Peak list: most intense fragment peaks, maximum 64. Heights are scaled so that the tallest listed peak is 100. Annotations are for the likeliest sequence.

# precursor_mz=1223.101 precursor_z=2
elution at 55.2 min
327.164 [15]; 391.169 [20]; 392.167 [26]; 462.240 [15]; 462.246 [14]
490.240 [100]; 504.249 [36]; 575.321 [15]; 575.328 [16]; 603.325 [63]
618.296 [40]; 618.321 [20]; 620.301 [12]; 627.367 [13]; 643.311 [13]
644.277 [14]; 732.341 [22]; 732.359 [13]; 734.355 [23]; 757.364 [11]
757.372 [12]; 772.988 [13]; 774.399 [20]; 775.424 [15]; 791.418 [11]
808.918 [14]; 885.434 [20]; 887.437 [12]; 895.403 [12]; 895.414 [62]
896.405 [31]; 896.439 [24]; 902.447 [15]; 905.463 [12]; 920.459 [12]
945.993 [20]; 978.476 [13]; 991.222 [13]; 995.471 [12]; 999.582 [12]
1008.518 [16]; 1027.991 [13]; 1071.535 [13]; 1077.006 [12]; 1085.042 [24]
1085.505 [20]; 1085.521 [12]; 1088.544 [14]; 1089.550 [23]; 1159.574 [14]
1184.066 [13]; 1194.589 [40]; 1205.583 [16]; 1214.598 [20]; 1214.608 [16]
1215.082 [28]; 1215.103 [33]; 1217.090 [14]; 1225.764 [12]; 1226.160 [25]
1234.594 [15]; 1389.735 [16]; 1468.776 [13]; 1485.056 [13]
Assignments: 618.321 is y5, 732.359 is y6 +N, 895.414 is y7 +Y, 1008.518 is y8 +I, 1194.589 is y9 +W, 978.476 is y15(2+), 1027.991 is y16(2+) +V, 1085.042 is y17(2+) +N, 603.325 is b5, 774.399 is b7 +GN, 902.447 is b8 +Q, 1088.544 is b9 +W, 757.372 is b7-NH3, 885.434 is b8-NH3, 1071.535 is b9-NH3, 1234.594 is b10-NH3, 1214.598 is p-NH3(2+), 896.405 is y7 13C, 1215.082 is p-NH3(2+) 13C, 1215.103 is p-NH3(2+) 13C
Candidate sequences:
1) YINVIGNQWYWIYNNIESR, probability 0.99
Elemental formula: C115H161N29O31
Share of listed intensity explained: 38%
Source protein: Cytochrome c oxidase subunit 2 (COXII, Q9XN19)
Residues the ladder does not order: Y1-I2, G6-N7, N15-R19

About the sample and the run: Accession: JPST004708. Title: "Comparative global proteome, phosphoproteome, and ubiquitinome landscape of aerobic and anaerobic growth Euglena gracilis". The origin of the sample is Euglena gracilis. Euglena gracilis cells were grown aerobically in nitrogen-free medium and then shifted to sealed, dark, non-shaken anaerobic incubation for 2 days, to study metabolic adaptation to anoxia. Global proteome, phosphoproteome and ubiquitome were profiled with three biological replicates per condition; these runs are the ubiquitinome (K-GG enriched) set. The sample: strain: NIES-48; material: cells; treatment: anaerobic (sealed, dark, no shaking, 2 days); medium: nitrogen-free modified Cramer-Myers medium pH 3.5; extract: K-epsilon-GG ubiquitin remnant peptide enrichment; method: timsTOF HT, 60 min gradient, DDA. Digestion: trypsin.